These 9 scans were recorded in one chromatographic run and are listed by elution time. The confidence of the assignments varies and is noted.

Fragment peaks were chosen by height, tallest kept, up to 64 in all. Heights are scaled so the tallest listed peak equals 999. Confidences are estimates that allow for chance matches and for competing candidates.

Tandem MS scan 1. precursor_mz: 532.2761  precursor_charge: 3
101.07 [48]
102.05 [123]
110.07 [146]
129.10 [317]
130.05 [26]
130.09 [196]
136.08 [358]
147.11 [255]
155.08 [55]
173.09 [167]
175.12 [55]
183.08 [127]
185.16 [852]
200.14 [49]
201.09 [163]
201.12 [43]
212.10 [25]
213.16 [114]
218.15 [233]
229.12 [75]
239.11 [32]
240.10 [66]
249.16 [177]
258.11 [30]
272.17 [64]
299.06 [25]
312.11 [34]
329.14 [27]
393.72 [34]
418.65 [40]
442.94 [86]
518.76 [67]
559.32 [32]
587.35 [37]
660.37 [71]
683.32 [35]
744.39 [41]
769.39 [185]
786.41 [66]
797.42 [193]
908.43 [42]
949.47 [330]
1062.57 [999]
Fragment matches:
| m/z | ion |
|---|---|
| 101.07 | immonium Q |
| 102.05 | immonium E |
| 110.07 | immonium H |
| 129.10 | y1-H2O |
| 130.09 | y1-NH3 |
| 147.11 | y1 |
| 185.16 | a2 |
| 200.14 | y2-H2O |
| 201.12 | y2-NH3 |
| 213.16 | b2 |
| 218.15 | y2 |
| 329.14 | internal AEQ |
| 518.76 | b9++ |
| 559.32 | y5 |
| 660.37 | y6 |
| 683.32 | y12-NH3++ |
| 797.42 | y7 |
Proposed sequence: LVEAEQQHTQNVAK
ID confidence: 90%
Source protein: Outer membrane efflux protein (HMPREF9195_01034, A0AA87TF86)
Protein positions: 283-296
Measured neutral mass: 1593.806 Da

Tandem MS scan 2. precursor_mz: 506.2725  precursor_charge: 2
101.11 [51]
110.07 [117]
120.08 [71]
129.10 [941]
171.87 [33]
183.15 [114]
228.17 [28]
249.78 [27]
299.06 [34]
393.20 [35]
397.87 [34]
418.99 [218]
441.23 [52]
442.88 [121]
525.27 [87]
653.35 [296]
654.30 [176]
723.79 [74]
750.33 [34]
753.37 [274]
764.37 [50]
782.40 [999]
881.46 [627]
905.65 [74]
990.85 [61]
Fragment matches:
| m/z | ion |
|---|---|
| 101.11 | a1 |
| 120.08 | immonium F |
| 654.30 | y5 |
| 764.37 | y6-H2O |
| 782.40 | y6 |
Proposed sequence: KTKSNMFR
ID confidence: 55%
Alternative assignments: another sequence or form (45%)
Measured neutral mass: 1010.530 Da

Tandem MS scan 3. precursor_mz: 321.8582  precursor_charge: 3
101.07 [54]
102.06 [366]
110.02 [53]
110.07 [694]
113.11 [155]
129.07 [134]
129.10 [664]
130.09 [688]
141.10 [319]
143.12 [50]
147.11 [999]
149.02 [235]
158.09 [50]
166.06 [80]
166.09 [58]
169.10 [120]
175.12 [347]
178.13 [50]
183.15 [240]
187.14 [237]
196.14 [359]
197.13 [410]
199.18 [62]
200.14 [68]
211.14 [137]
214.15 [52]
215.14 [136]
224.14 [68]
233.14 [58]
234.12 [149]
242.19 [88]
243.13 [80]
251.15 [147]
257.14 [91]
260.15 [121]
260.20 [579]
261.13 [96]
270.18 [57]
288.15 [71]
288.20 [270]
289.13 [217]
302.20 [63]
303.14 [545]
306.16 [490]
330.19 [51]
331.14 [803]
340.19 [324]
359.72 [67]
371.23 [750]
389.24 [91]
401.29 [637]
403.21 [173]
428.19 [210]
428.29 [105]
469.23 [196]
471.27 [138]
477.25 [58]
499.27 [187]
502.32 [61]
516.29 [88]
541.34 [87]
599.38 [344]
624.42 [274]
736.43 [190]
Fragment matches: none
Proposed sequence: unassigned
Measured neutral mass: 962.553 Da

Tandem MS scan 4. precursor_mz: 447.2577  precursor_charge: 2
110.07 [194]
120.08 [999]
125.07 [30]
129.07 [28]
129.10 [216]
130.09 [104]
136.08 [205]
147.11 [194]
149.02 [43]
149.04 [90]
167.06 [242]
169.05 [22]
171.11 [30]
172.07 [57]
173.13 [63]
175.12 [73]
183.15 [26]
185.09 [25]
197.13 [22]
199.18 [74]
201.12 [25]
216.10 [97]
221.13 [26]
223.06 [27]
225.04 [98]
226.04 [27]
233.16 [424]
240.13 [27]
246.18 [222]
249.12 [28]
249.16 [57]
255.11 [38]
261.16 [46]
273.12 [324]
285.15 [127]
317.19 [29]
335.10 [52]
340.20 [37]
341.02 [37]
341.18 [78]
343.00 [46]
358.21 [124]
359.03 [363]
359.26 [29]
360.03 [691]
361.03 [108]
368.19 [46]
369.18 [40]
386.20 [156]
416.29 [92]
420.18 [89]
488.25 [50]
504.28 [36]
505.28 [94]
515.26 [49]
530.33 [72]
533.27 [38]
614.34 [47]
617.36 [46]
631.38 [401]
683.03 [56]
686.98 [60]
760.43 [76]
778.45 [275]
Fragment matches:
| m/z | ion |
|---|---|
| 129.10 | y1-H2O |
| 130.09 | y1-NH3 |
| 136.08 | immonium Y |
| 147.11 | y1 |
| 249.16 | a2 |
| 504.28 | b4 |
| 617.36 | y5 |
Proposed sequence: YLLNKDK
ID confidence: 15%
Alternative assignments: YILNKDK (15%); another sequence or form (70%)
The sequence fits with Ile and with Leu.
Measured neutral mass: 892.501 Da
Likely co-fragmented peptide: IFTNGLVK/2 at m/z 446.27, with y2 246.18, b2 261.16, y3 359.26, y4 416.29, y5 530.33, b5 533.27, y6 631.38, y7 778.45

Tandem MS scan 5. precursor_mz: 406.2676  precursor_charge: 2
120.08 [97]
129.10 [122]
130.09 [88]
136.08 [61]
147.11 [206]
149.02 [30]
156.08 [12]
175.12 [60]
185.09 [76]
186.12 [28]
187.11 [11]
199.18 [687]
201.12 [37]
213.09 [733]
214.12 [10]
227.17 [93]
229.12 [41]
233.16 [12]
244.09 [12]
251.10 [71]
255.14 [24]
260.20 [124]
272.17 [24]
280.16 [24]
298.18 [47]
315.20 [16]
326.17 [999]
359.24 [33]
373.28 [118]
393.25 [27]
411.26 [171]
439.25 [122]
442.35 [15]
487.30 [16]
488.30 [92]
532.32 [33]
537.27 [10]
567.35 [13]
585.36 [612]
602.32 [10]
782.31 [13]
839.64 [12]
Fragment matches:
| m/z | ion |
|---|---|
| 129.10 | y1-H2O |
| 130.09 | y1-NH3 |
| 147.11 | y1 |
| 185.09 | internal PD-CO |
| 199.18 | a2 |
| 201.12 | internal DL-CO |
| 213.09 | internal PD |
| 227.17 | b2 |
| 229.12 | internal DL |
| 260.20 | y2 |
| 326.17 | internal IPD |
| 373.28 | y3 |
| 411.26 | a4 |
| 439.25 | b4 |
| 488.30 | y4 |
| 567.35 | y5-H2O |
| 585.36 | y5 |
Proposed sequence: IIPDLLK
ID confidence: 60%
Alternative assignments: LLPDILK (10%); ILPDLIK (10%); another sequence or form (20%)
The sequence fits with Ile and with Leu.
Measured neutral mass: 810.521 Da

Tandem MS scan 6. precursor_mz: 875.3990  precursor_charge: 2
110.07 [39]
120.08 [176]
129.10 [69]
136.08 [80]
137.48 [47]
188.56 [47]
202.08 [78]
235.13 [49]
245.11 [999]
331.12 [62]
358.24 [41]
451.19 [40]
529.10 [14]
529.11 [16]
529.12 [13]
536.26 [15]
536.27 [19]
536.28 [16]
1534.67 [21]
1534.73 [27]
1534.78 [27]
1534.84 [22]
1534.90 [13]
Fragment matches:
| m/z | ion |
|---|---|
| 120.08 | immonium F |
| 202.08 | b2 |
| 245.11 | y2 |
| 331.12 | internal DTN |
Proposed sequence: NSGLDAFLQTGADTNPE
ID confidence: 55%
Alternative assignments: another sequence or form (45%)
Measured neutral mass: 1748.783 Da

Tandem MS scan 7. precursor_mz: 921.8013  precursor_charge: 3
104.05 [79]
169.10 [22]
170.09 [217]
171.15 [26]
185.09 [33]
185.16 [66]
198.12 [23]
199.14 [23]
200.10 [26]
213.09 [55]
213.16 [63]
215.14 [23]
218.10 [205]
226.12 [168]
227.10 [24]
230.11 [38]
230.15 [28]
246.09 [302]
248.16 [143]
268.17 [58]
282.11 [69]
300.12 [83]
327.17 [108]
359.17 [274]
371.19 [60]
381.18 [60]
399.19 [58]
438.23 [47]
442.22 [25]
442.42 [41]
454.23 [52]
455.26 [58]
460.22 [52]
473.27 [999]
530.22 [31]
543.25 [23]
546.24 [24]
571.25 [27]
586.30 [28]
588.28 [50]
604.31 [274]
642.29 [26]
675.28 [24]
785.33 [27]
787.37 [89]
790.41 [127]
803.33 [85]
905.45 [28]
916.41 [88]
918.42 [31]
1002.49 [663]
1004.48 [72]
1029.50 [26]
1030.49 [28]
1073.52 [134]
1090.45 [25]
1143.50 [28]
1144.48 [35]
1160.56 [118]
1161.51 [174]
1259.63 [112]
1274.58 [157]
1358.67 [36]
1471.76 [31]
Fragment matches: none
Proposed sequence: unidentified
Measured neutral mass: 2762.382 Da

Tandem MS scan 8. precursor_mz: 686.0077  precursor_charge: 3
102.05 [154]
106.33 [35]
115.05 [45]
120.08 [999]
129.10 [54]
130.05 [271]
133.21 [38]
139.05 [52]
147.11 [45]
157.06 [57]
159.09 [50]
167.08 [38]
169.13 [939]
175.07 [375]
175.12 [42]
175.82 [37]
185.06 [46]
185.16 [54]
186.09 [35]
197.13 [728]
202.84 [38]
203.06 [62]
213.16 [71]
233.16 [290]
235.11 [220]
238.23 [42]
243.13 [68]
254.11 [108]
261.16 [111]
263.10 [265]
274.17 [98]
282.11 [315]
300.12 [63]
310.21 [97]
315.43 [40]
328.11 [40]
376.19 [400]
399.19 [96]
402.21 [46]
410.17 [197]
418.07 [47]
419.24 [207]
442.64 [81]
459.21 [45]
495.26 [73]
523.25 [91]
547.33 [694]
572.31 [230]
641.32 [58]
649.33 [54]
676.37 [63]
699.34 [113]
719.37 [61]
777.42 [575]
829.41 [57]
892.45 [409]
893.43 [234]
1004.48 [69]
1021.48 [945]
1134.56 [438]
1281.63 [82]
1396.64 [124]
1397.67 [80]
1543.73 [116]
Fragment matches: none
Proposed sequence: no peptide assigned
Measured neutral mass: 2055.001 Da

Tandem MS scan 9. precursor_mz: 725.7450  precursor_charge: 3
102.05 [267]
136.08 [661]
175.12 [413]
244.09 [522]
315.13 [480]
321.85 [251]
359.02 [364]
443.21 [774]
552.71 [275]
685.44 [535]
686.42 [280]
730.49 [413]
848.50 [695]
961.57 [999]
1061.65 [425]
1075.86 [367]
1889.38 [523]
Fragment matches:
| m/z | ion |
|---|---|
| 102.05 | immonium E |
| 136.08 | immonium Y |
| 175.12 | y1 |
| 244.09 | b2 |
| 315.13 | b3 |
| 685.44 | y6 |
| 848.50 | y7 |
| 961.57 | y8 |
Proposed sequence: NEAVFLEQALVLYGLNILR
ID confidence: 90%
Source protein: Serine--tRNA ligase (serS, A0AA87TG11)
Protein positions: 166-184
Measured neutral mass: 2174.213 Da

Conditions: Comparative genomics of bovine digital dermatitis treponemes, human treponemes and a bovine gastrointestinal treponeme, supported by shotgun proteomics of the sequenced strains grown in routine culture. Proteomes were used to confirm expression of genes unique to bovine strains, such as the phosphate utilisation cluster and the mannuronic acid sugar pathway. Sample conditions: material: cell pellet. For digestion, trypsin was used. The experiment used Q Exactive as its mass spectrometer.